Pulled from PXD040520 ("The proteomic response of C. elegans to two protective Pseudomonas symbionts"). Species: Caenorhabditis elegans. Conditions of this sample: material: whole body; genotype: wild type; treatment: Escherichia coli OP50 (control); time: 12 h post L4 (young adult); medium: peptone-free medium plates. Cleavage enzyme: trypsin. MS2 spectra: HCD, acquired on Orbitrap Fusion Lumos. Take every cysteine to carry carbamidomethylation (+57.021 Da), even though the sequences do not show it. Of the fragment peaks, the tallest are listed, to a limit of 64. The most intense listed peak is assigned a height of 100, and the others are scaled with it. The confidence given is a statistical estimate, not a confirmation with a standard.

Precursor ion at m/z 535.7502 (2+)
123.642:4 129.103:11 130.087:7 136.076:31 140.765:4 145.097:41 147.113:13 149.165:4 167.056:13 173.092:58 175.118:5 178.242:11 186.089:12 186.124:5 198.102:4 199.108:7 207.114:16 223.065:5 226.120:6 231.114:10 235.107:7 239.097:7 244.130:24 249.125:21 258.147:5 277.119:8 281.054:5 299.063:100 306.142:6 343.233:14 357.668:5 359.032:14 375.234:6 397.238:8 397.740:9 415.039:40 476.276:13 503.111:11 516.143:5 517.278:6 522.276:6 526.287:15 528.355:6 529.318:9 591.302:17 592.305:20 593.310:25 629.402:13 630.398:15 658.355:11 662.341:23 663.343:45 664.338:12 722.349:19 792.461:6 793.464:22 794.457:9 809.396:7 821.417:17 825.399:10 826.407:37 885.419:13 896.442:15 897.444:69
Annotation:
mz,ion
175.12,y(1) +R
375.23,y(3) +SI
522.28,y(4) +M[Oxidation]
593.31,y(5) +A
722.35,y(6) +E
885.42,y(7) +Y
186.09,b(2) +AN
658.36,y(6)-CH4SO
821.42,y(7)-CH4SO
136.08,Y immonium
What it could be:
1. ANYEAM[Oxidation]SIR (0.90)
Mods: oxidation on M6 | Mass error: -0.4 ppm | Bonds covered: 6 of 8 | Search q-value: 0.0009 | Protein's organism: Caenorhabditis elegans